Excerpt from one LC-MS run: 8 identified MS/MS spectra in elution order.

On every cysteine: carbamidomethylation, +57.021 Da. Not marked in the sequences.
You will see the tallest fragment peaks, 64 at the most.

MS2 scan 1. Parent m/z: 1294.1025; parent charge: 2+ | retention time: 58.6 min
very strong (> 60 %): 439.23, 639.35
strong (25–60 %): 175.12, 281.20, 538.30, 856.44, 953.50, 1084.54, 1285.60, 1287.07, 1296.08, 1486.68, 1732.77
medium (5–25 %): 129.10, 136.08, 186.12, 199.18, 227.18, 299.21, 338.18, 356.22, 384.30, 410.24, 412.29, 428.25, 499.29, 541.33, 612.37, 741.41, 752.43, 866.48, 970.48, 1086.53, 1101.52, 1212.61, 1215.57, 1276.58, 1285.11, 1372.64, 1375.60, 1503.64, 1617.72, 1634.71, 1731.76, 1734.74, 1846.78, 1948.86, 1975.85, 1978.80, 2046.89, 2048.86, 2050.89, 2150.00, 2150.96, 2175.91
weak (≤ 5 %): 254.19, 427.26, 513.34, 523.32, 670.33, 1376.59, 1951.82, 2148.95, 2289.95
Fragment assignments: 175.12 is y(1) | 338.18 is y(2) | 439.23 is y(3) | 538.30 is y(4) | 639.35 is y(5) | 752.43 is y(6) | 866.48 is y(7) | 953.50 is y(8) | 1084.54 is y(9) | 1212.61 is y(10) | 1372.64 is y(11) | 1486.68 is y(12) | 1617.72 is y(13) | 1731.76 is y(14) | 1846.78 is y(15) | 2046.89 is y(17) | 2175.91 is y(18) | 186.12 is b(2) | 299.21 is b(3) | 412.29 is b(4) | 541.33 is b(5) | 612.37 is b(6) | 741.41 is b(7) | 856.44 is b(8) | 970.48 is b(9) | 1101.52 is b(10) | 1215.57 is b(11) | 1375.60 is b(12) | 1503.64 is b(13) | 1634.71 is b(14) | 1948.86 is b(17) | 281.20 is b(3)-H2O | 523.32 is b(5)-H2O | 384.30 is a(4) | 513.34 is a(5) | 1285.60 is p-NH3++ | 199.18 is LI-CO internal | 227.18 is LI internal | 356.22 is LIE internal | 427.26 is LIEA internal | 428.25 is NITV internal | 136.08 is imm Y | 1732.77 is y(14) 13C
Peptide matches: {"GKLIEAEDNMNCQMSNITVTYR": "99%"}
Formula: C106H175N31O38S3 | Mass error: +1.1 ppm | Stretches of unproven order: G1-K2

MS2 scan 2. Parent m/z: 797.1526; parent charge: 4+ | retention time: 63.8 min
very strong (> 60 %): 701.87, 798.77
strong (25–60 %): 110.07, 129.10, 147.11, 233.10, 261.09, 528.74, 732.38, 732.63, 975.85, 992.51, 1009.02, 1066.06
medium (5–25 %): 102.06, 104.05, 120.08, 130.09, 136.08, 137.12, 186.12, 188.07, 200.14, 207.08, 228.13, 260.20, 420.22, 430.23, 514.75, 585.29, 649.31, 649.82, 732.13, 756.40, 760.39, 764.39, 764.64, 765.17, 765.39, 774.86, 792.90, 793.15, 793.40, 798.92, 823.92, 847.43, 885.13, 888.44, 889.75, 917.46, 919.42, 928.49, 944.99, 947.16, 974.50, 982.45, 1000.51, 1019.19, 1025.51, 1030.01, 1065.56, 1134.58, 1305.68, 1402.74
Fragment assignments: 147.11 is y(1) | 260.20 is y(2) | 823.92 is y(15)++ | 888.44 is y(16)++ | 944.99 is y(17)++ | 1009.02 is y(18)++ | 1065.56 is y(19)++ | 756.40 is y(20)+++ | 885.13 is y(24)+++ | 975.85 is y(27)+++ | 732.13 is y(27)++++ | 764.39 is y(28)++++ | 261.09 is b(2) | 919.42 is b(9) | 528.74 is b(10)++ | 585.29 is b(11)++ | 649.31 is b(12)++ | 1025.51 is b(19)++ | 889.75 is b(24)+++ | 129.10 is y(1)-H2O | 130.09 is y(1)-NH3 | 1000.51 is y(18)-NH3++ | 233.10 is a(2) | 792.90 is p-NH3++++ | 102.06 is imm E | 104.05 is imm M | 110.07 is imm H | 732.38 is y(27)++++ 13C | 732.63 is y(27)++++ 13C2 | 764.64 is y(28)++++ 13C | 793.15 is p-NH3++++ 13C | 793.40 is p-NH3++++ 13C2 | 1066.06 is y(19)++ 13C
Peptide matches: {"MESGKEASVHIQLEGRPSILEMDETSALK": "90%"}
Formula: C134H225N37O48S2 | Mass error: +2.2 ppm | Stretches of unproven order: S3-K5, E6-V9, G15-I19, L20-E24, T25-A27

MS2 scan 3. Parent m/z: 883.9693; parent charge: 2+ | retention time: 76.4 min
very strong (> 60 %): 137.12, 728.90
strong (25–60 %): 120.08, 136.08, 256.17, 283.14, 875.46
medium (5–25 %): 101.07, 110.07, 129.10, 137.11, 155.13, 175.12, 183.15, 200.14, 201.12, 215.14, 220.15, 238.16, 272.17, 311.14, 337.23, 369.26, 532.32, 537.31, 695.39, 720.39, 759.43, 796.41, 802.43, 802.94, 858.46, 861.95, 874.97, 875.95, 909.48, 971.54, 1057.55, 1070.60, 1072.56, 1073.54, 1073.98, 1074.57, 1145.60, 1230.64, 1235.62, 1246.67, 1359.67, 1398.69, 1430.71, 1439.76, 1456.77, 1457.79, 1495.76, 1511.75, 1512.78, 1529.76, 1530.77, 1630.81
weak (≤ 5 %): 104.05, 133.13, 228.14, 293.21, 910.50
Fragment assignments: 175.12 is y(1) | 272.17 is y(2) | 759.43 is y(6) | 1074.57 is y(9) | 1145.60 is y(10) | 1246.67 is y(11) | 1456.77 is y(13) | 728.90 is y(13)++ | 802.43 is y(14)++ | 311.14 is b(2) | 1495.76 is b(13) | 1057.55 is y(9)-NH3 | 1439.76 is y(13)-NH3 | 720.39 is y(13)-NH3++ | 283.14 is a(2) | 874.97 is p-H2O++ | 875.46 is p-NH3++ | 201.12 is LS internal | 215.14 is LT internal | 104.05 is imm M | 120.08 is imm F | 136.08 is imm Y | 802.94 is y(14)++ 13C | 1457.79 is y(13) 13C
Peptide matches: {"YFPLTASEVLSMRPR": "99%"}
Formula: C80H127N21O22S | Mass error: +3.1 ppm | Stretches of unproven order: P3-L4, S7-V9, L10-R13

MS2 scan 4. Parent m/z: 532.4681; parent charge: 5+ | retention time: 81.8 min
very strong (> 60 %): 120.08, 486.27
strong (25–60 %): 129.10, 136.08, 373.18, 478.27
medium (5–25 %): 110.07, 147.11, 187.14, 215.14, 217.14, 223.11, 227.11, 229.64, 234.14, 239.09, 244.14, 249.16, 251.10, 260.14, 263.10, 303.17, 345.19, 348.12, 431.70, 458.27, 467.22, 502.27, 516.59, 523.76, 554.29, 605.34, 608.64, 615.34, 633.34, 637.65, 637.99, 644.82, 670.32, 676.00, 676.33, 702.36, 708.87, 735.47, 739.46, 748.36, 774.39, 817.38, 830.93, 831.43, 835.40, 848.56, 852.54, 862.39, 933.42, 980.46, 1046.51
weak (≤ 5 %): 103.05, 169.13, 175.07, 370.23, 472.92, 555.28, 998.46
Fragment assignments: 147.11 is y(1) | 234.14 is y(2) | 478.27 is y(4) | 702.36 is y(6) | 862.39 is y(7) | 431.70 is y(7)++ | 933.42 is y(8) | 467.22 is y(8)++ | 1046.51 is y(9) | 523.76 is y(9)++ | 644.82 is y(11)++ | 708.87 is y(12)++ | 472.92 is y(12)+++ | 774.39 is y(13)++ | 516.59 is y(13)+++ | 830.93 is y(14)++ | 554.29 is y(14)+++ | 608.64 is y(15)+++ | 637.65 is y(16)+++ | 676.00 is y(17)+++ | 244.14 is b(2) | 373.18 is b(3) | 486.27 is b(4) | 633.34 is b(5) | 748.36 is b(6) | 835.40 is b(7) | 998.46 is b(8) | 129.10 is y(1)-H2O | 227.11 is b(2)-NH3 | 817.38 is b(7)-H2O | 345.19 is a(3) | 458.27 is a(4) | 605.34 is a(5) | 223.11 is SY-CO internal | 251.10 is SY internal | 260.14 is MK internal | 263.10 is FD internal | 502.27 is IMKE internal | 110.07 is imm H | 120.08 is imm F | 136.08 is imm Y | 637.99 is y(16)+++ 13C | 676.33 is y(17)+++ 13C | 831.43 is y(14)++ 13C
Peptide matches: {"SREIFDSYIMKELLACSHPFSK": "99%"}
Formula: C119H184N30O35S2 | Mass error: +2.2 ppm | Stretches of unproven order: S1-R2, E12-L13, S17-H18, P19-F20

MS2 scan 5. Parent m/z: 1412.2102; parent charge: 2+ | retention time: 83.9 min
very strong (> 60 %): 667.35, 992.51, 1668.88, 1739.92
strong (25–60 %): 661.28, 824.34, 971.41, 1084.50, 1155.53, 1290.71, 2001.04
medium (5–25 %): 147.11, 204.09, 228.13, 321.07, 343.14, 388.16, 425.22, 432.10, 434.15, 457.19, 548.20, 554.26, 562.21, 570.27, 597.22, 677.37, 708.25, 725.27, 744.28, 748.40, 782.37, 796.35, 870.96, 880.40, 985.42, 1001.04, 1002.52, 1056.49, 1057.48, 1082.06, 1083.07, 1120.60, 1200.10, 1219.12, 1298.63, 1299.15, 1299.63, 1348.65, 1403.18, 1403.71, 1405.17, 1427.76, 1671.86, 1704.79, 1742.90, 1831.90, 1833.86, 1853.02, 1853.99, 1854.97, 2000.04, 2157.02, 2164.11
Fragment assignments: 147.11 is y(1) | 425.22 is y(3) | 554.26 is y(4) | 667.35 is y(5) | 782.37 is y(6) | 992.51 is y(8) | 1120.60 is y(9) | 1290.71 is y(11) | 1427.76 is y(12) | 1668.88 is y(15) | 1739.92 is y(16) | 1853.02 is y(17) | 2000.04 is y(18) | 1082.06 is y(19)++ | 1298.63 is y(22)++ | 228.13 is b(2) | 388.16 is b(3) | 548.20 is b(4) | 661.28 is b(5) | 824.34 is b(6) | 971.41 is b(7) | 1084.50 is b(8) | 1155.53 is b(9) | 1831.90 is b(16) | 1200.10 is b(21)++ | 796.35 is a(6) | 1403.71 is p-NH3++ | 321.07 is CC internal | 434.15 is CCL internal | 562.21 is QCCL internal | 597.22 is CCLY internal | 2001.04 is y(18) 13C
Peptide matches: {"VQCCLYFIAPSGHGLKPLDIEFMK": "99%"}
Formula: C129H199N31O34S3 | Mass error: +3.6 ppm | Stretches of unproven order: V1-Q2, P10-G12, G14-L15, P17-L18, F22-M23

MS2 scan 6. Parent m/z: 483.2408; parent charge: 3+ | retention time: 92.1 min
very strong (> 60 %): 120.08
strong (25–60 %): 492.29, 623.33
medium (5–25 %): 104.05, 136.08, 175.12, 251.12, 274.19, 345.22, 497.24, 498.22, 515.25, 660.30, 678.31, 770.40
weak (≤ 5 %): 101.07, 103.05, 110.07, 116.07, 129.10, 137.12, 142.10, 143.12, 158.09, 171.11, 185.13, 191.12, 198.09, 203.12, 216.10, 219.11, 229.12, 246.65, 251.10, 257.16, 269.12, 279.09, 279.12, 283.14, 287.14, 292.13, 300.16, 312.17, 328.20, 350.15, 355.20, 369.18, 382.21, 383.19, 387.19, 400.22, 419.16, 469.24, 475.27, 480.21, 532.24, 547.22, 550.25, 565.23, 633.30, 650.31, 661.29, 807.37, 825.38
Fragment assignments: 175.12 is y(1) | 274.19 is y(2) | 345.22 is y(3) | 492.29 is y(4) | 246.65 is y(4)++ | 623.33 is y(5) | 312.17 is y(5)++ | 770.40 is y(6) | 216.10 is b(2) | 287.14 is b(3) | 400.22 is b(4) | 515.25 is b(5) | 678.31 is b(6) | 825.38 is b(7) | 158.09 is y(1)-NH3 | 257.16 is y(2)-NH3 | 328.20 is y(3)-NH3 | 475.27 is y(4)-NH3 | 198.09 is b(2)-H2O | 269.12 is b(3)-H2O | 382.21 is b(4)-H2O | 383.19 is b(4)-NH3 | 497.24 is b(5)-H2O | 498.22 is b(5)-NH3 | 660.30 is b(6)-H2O | 807.37 is b(7)-H2O | 101.07 is a(1) | 650.31 is a(6) | 143.12 is AV-CO internal | 171.11 is AV internal | 185.13 is AL internal | 191.12 is FA-CO internal | 219.11 is FA internal | 229.12 is LD internal | 251.12 is FM-CO internal | 279.12 is FM internal | 300.16 is ALD internal | 350.15 is MFA internal | 387.19 is SALD internal | 104.05 is imm M | 120.08 is imm F | 136.08 is imm Y
Peptide matches: {"QSALDYFMFAVR": "99%"}
Formula: C67H98N16O18S | Mass error: +2.8 ppm | Stretches of unproven order: Q1-S2

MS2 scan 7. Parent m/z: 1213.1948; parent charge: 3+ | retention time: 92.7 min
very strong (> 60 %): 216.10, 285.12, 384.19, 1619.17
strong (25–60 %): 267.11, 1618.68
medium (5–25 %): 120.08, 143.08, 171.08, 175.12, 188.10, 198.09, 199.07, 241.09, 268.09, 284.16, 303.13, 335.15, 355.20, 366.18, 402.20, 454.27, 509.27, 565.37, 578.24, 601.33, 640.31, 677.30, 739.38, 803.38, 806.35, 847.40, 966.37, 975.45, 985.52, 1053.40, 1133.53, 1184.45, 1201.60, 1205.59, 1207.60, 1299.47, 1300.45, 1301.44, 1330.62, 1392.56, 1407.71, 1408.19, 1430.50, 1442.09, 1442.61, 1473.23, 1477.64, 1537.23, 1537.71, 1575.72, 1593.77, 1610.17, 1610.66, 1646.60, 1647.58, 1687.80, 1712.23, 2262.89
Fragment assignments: 175.12 is y(1) | 335.15 is y(2) | 578.24 is y(4) | 677.30 is y(5) | 806.35 is y(6) | 966.37 is y(7) | 1053.40 is y(8) | 1184.45 is y(9) | 1299.47 is y(10) | 1430.50 is y(11) | 1646.60 is y(13) | 1618.68 is y(27)++ | 216.10 is b(2) | 303.13 is b(3) | 402.20 is b(4) | 1610.17 is y(27)-NH3++ | 198.09 is b(2)-H2O | 199.07 is b(2)-NH3 | 285.12 is b(3)-H2O | 384.19 is b(4)-H2O | 188.10 is a(2) | 284.16 is SVP internal | 355.20 is KPE internal | 454.27 is PVSAV internal | 601.33 is PVSAVF internal | 120.08 is imm F | 1619.17 is y(27)++ 13C
Peptide matches: {"NTSVPVSAVFMDKPEEFISEMDMSCEVNECR": "90%"}
Formula: C151H237N39O55S5 | Mass error: +2.1 ppm | Stretches of unproven order: N1-T2, P5-I18, S19-E20, N28-E29

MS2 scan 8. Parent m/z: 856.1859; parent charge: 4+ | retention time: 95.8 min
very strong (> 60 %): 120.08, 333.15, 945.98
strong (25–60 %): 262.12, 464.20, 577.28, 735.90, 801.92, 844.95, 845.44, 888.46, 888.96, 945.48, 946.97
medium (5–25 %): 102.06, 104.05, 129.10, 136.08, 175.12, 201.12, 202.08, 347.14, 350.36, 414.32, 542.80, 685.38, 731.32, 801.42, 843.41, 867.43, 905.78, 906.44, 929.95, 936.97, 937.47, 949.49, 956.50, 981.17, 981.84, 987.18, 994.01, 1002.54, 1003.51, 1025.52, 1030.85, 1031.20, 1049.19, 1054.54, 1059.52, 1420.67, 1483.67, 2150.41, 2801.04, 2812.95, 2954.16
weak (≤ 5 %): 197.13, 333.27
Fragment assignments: 175.12 is y(1) | 685.38 is y(13)++ | 735.90 is y(14)++ | 801.42 is y(15)++ | 844.95 is y(16)++ | 888.46 is y(17)++ | 945.48 is y(18)++ | 1059.52 is y(20)++ | 262.12 is b(2) | 333.15 is b(3) | 464.20 is b(4) | 577.28 is b(5) | 867.43 is b(15)++ | 936.97 is y(18)-NH3++ | 197.13 is PV internal | 201.12 is VT internal | 202.08 is NS internal | 347.14 is MTN internal | 102.06 is imm E | 104.05 is imm M | 120.08 is imm F | 801.92 is y(15)++ 13C | 888.96 is y(17)++ 13C | 937.47 is y(18)-NH3++ 13C | 945.98 is y(18)++ 13C
Peptide matches: {"(carb)-AFAMIIDKLEEDINSSMTNSTAASRPPVTLR": "90%"}
Formula: C145H241N41O50S2 | Mass error: +3.7 ppm | Stretches of unproven order: A1-F2, I6-E11, D12-I13, N19-L30

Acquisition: The analysed material came from Homo sapiens. The sample: extract: whole proteome; method: triplex SILAC (light/medium/heavy), basic reversed-phase fractionation, Q Exactive; silac mix: light DMSO, medium lenalidomide 1 uM, heavy lenalidomide 10 uM; fraction: 05. Proteolysis: trypsin. The method of fragmentation was HCD.